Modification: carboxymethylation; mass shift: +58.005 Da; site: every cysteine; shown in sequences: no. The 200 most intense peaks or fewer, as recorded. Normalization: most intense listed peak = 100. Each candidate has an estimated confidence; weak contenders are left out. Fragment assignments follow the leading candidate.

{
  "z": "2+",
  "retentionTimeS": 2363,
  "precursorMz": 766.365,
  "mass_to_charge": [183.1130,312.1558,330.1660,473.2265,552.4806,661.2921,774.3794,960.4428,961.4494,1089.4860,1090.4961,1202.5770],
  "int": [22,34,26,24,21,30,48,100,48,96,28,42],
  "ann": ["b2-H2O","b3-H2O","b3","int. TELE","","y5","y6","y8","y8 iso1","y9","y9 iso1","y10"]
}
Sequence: VTELEGELDNEQR
P(correct): 90%
Next best: n/a
Formula: C62H102N18O27
Intensity explained: 96%
Backbone bonds with an ion: 5 of 12

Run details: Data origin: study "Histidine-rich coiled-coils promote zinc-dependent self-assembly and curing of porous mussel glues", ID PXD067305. Biological source: Mytilus edulis. Protease used: trypsin. These spectra were measured on Orbitrap Fusion.